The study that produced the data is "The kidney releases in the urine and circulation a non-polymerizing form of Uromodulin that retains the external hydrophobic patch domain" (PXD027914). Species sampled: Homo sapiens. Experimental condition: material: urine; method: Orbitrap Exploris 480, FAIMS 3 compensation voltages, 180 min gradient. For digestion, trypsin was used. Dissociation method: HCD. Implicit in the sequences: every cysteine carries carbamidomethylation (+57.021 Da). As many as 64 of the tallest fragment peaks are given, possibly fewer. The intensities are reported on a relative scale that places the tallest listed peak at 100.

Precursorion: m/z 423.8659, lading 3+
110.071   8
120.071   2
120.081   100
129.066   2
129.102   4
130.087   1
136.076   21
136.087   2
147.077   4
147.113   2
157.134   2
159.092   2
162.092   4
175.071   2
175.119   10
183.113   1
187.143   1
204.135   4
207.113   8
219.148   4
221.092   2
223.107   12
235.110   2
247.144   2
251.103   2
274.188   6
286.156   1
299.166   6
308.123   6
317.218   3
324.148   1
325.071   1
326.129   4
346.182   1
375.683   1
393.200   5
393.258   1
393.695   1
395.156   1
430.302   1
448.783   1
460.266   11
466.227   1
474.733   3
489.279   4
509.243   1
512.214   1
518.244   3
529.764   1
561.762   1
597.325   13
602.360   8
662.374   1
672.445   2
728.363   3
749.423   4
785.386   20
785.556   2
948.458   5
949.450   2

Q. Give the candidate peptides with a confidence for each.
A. FSSYGMHWVR (confidence 99%)

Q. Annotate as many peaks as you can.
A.
- Imm-F, 120.081
- Imm-Y, 136.076
- y6, 785.386
- y4, 597.325
- int. SY-CO, 223.107
- y3, 460.266
- y1, 175.119
- Imm-H, 110.071
- a2, 207.113
- y4 2+, 299.166
- y2, 274.188
- int. SYG, 308.123
- y6 2+, 393.200
- y7, 948.458
- int. SS-CO, 147.077
- int. GMH, 326.129
- y5, 728.363
- y8 2+, 518.244
- y7 2+, 474.733
- int. SY, 251.103
- int. YG, 221.092
- b2, 235.110
- Imm-W, 159.092
- int. SS, 175.071
- y9 2+, 561.762
- int. WV, 286.156
- y8-H2O 2+, 509.243
- int. HW, 324.148
- int. SSYG, 395.156

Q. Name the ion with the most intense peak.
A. You are looking at Imm-F at m/z 120.081, which corresponds to the immonium ion of phenylalanine.